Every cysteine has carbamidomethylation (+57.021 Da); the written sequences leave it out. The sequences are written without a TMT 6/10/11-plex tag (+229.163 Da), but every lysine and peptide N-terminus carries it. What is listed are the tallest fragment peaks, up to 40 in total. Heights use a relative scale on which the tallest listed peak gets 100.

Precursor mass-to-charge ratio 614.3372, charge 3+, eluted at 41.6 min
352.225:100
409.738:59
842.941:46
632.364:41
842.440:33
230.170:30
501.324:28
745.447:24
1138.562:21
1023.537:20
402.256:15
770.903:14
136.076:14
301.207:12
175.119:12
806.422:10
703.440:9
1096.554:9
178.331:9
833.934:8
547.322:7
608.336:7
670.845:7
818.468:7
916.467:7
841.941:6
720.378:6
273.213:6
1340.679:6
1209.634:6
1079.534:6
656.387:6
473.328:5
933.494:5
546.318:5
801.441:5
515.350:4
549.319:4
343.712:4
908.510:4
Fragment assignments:
136.076 imm. Y
175.119 y1
230.170 cleaved tag
273.213 a1
301.207 b1
343.712 y4-NH3++
352.225 y4++
402.256 b2
409.738 y5++
473.328 a3
501.324 b3
515.350 y2-NH3
608.336 prec-H2O+++
632.364 b4
670.845 y9++
703.440 y4
720.378 y10++
745.447 b5
770.903 y11++
801.441 y5-NH3
818.468 y5
908.510 b6
916.467 y6-NH3
933.494 y6
1023.537 b7
1079.534 y7-NH3
1096.554 y7
1138.562 b8
1209.634 y8
1340.679 y9
ID: ATVMLYDDGNKR
Confidence: 0.99
Explained intensity: 79% | Cleavages seen: 9 of 11 | Taxon: Homo sapiens

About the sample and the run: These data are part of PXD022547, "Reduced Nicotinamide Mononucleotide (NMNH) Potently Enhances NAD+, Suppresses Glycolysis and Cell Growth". Sample organism: Homo sapiens. Sample details: material: cultured cells. Digestion of the proteins employed trypsin. Peptides were fragmented with HCD and the spectra were recorded on Orbitrap Fusion Lumos.